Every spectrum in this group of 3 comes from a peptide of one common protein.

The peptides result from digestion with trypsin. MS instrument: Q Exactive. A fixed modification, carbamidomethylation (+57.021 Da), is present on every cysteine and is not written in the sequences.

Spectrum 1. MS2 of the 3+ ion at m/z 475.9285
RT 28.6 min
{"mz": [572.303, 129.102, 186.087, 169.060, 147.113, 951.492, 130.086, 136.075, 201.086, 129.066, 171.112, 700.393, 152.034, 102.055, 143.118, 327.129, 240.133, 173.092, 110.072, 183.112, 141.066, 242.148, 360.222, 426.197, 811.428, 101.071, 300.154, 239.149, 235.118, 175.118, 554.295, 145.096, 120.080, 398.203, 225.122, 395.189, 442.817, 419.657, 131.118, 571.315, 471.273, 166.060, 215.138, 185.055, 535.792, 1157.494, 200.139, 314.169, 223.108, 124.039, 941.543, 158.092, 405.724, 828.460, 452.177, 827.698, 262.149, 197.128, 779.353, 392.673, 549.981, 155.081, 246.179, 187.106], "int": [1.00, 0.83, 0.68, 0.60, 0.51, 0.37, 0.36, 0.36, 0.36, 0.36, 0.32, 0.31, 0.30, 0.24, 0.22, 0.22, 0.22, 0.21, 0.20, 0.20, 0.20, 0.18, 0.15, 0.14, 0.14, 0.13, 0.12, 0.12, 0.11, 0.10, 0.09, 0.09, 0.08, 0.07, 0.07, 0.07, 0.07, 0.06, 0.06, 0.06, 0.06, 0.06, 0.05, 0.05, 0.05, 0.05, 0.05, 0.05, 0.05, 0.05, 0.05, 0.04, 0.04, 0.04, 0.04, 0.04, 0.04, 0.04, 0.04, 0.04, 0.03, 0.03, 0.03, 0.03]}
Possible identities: {"GQVAELQKPDNVK": 0.99}
What each peak is: y1 = 147.113, y2 = 246.179, y3 = 360.222, y5 = 572.303, y6 = 700.393, y7 = 828.460, y8 = 941.543, y8^2+ = 471.273, y9^2+ = 535.792, y10^2+ = 571.315, b2 = 186.087, y1-18 = 129.102, y1-17 = 130.086, y5-18 = 554.295, y7-17 = 811.428, y7-18^2+ = 405.724, b2-17 = 169.060, a2 = 158.092, VAE internal = 300.154, AEL internal = 314.169, PDN internal = 327.129, PDNV internal = 426.197, immonium Q = 101.071, immonium E = 102.055

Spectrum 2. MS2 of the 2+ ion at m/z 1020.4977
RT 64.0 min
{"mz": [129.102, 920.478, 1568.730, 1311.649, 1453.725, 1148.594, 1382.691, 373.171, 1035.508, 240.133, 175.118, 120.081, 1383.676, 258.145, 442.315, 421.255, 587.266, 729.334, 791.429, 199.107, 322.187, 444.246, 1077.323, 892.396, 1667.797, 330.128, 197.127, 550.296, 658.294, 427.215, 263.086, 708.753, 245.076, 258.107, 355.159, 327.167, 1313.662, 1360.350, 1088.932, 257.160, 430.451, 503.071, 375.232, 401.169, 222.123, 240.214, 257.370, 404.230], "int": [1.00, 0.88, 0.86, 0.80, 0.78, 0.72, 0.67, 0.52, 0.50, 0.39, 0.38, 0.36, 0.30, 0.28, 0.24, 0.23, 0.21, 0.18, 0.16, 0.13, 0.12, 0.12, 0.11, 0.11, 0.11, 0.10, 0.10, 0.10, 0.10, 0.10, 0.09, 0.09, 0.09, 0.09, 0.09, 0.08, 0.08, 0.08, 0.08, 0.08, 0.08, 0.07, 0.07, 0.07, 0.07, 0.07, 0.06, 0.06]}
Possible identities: {"KEDVDAAYIDEQLEVFR": 0.99}
What each peak is: y1 = 175.118, y2 = 322.187, y3 = 421.255, y4 = 550.296, y6 = 791.429, y7 = 920.478, y8 = 1035.508, y9 = 1148.594, y10 = 1311.649, y11 = 1382.691, y12 = 1453.725, y13 = 1568.730, y14 = 1667.797, b2 = 258.145, b3 = 373.171, b5 = 587.266, b6 = 658.294, b7 = 729.334, b8 = 892.396, y3-17 = 404.230, b2-18 = 240.133, b3-18 = 355.159, ED internal = 245.076, EQ internal = 258.107, DVD internal = 330.128, immonium F = 120.081

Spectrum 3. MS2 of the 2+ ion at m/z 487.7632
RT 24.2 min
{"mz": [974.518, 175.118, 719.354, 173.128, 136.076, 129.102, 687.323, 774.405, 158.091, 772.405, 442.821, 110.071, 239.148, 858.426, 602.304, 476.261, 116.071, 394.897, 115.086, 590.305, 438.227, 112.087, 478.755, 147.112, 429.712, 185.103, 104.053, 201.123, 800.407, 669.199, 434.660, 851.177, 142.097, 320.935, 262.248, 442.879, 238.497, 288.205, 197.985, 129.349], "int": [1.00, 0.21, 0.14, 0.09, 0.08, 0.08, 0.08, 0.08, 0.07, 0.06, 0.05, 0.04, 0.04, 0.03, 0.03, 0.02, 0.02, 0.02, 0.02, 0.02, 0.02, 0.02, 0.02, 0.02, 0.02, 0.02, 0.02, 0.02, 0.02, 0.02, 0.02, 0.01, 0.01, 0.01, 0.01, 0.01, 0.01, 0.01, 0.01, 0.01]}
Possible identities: {"VRENMGLR": 0.99}
What each peak is: y1 = 175.118, y2 = 288.205, y4 = 476.261, y5 = 590.305, y6 = 719.354, y7^2+ = 438.227, b6 = 687.323, b7 = 800.407, y1-17 = 158.091, y7-17 = 858.426, y7-17^2+ = 429.712, b2-17 = 239.148, p-18^2+ = 478.755, p = 974.518, immonium M = 104.053, immonium R-17 = 112.087

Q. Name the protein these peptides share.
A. Elongation factor Ts (tsf, A0AA87TEG1, Treponema medium).

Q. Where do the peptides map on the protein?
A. VRENMGLR (122-129), KEDVDAAYIDEQLEVFR (192-208), GQVAELQKPDNVK (209-221).

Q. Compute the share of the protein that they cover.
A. 38 of 278 residues covered (14%).